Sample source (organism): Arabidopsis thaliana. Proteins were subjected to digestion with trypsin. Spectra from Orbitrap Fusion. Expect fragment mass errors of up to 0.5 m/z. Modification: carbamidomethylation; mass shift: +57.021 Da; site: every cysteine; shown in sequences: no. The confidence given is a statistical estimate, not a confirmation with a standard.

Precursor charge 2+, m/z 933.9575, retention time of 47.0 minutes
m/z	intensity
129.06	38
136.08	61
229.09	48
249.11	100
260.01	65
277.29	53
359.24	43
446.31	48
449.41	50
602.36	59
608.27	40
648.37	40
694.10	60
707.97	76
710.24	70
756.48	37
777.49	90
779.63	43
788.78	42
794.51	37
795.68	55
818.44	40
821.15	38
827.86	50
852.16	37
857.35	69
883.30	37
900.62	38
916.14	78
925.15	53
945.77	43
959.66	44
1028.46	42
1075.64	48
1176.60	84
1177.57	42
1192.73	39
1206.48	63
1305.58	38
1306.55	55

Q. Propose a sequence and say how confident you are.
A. YLGDLETWDKAEADLK (firm)

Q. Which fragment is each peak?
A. y4 446.31; y9 1075.64; y10 1176.60; y11 1305.58; y12++ 710.24; b2 277.29; b4 449.41; a2 249.11; prec-H2O++ 925.15; y10 M+1 1177.57

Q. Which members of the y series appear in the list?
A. y4, y9, y10, y11 and y12.

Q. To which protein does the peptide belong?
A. Threonine--tRNA ligase, mitochondrial 1 (THRRS, O04630), residues 499 to 514; number of other genes with the same peptide: 3.

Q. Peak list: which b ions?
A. b2 and b4.